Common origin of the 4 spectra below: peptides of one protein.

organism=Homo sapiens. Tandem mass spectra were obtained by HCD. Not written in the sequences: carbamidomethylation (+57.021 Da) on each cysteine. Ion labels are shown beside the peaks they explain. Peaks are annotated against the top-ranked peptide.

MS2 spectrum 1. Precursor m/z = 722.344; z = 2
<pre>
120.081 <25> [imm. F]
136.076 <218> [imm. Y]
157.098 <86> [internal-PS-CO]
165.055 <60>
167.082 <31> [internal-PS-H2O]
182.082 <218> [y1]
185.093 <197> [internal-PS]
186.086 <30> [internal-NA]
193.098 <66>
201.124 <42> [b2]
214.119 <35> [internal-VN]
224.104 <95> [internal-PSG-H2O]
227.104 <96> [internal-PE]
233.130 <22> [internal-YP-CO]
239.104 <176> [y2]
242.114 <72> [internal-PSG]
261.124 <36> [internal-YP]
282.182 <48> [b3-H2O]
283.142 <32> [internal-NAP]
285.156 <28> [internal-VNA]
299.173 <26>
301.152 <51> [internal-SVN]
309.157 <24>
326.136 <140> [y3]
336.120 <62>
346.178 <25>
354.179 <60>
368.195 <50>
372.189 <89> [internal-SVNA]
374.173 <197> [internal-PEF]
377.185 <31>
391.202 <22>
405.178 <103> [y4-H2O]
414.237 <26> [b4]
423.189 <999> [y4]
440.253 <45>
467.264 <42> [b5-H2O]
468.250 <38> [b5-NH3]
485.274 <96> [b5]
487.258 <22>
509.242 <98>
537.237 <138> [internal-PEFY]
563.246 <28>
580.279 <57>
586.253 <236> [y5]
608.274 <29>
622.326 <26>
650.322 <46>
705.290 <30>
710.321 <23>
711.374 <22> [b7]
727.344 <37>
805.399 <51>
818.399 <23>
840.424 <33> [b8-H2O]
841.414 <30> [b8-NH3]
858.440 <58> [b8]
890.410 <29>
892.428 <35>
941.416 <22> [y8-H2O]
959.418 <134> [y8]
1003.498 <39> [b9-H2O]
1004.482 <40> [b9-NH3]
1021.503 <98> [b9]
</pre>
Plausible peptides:
1. LSVNAPEFYPSGY (0.99)

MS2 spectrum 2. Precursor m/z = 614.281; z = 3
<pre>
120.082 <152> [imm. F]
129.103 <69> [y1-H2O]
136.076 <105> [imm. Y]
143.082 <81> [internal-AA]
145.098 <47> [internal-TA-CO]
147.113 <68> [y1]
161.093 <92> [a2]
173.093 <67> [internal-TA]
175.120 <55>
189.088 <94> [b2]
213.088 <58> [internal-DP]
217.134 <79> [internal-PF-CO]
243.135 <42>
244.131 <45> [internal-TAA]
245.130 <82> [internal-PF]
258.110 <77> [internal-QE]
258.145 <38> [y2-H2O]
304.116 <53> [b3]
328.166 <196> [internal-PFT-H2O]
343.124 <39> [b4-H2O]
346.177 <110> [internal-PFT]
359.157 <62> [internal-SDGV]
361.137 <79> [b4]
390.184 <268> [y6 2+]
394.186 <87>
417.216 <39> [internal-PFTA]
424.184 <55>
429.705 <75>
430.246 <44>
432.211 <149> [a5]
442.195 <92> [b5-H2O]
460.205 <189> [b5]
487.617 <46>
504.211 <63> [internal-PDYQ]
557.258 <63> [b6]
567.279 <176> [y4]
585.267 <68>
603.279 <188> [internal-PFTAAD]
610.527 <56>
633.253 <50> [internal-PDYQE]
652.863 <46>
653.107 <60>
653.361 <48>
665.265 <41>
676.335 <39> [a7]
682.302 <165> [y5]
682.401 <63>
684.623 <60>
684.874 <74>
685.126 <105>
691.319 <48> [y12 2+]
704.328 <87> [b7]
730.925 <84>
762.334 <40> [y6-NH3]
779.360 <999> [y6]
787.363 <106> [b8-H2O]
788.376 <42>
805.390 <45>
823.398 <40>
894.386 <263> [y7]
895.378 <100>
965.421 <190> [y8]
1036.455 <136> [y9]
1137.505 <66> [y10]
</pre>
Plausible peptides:
1. TSDGVPFTAADPDYQEK (0.99)

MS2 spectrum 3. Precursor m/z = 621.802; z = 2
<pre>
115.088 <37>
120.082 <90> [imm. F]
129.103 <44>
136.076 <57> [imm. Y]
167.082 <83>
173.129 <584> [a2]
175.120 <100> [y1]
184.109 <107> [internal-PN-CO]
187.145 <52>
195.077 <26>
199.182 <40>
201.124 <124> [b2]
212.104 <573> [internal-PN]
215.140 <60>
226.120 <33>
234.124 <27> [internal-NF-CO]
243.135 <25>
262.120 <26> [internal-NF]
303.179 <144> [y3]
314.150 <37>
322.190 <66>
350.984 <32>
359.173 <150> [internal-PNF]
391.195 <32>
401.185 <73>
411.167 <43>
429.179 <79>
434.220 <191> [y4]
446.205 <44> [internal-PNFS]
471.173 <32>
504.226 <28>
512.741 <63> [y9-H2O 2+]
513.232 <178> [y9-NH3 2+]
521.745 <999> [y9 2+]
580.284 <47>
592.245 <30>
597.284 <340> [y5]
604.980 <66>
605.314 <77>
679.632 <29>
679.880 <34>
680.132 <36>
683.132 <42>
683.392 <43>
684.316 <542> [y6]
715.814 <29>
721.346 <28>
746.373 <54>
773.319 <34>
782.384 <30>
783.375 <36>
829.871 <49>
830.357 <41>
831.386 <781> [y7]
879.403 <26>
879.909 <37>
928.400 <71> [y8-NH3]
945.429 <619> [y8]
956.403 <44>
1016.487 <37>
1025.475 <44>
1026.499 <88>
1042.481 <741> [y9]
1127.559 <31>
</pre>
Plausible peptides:
1. SIPNFSYMGAR (0.99)

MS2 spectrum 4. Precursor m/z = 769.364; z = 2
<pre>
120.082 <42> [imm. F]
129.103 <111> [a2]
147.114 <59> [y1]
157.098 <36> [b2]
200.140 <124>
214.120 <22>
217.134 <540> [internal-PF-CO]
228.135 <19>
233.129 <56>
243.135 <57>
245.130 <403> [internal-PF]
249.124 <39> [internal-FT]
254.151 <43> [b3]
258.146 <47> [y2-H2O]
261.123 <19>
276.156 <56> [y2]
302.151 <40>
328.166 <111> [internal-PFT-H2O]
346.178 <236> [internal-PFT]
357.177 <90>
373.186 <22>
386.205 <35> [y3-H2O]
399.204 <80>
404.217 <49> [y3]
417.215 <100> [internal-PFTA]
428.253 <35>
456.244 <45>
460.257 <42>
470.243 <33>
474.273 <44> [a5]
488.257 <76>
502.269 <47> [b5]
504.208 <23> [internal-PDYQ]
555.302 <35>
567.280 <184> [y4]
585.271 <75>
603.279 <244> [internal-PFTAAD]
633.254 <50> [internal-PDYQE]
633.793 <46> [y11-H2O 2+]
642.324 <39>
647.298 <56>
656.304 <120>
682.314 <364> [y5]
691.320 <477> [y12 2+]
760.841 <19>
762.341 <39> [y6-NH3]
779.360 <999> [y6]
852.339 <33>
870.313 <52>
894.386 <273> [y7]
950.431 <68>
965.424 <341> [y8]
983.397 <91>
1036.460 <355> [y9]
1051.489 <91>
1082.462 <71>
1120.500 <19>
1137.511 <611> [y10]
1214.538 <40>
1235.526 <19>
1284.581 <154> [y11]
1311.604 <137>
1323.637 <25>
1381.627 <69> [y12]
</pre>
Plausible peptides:
1. GVPFTAADPDYQEK (0.99)

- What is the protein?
  Polyadenylate-binding protein-interacting protein 1 (PAIP1, Q9H074).

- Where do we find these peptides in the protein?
  LSVNAPEFYPSGY (128-140), SIPNFSYMGAR (210-220), TSDGVPFTAADPDYQEK (406-422), GVPFTAADPDYQEK (409-422).

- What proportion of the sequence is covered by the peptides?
  Sequence coverage is 9% (41 of 479 residues).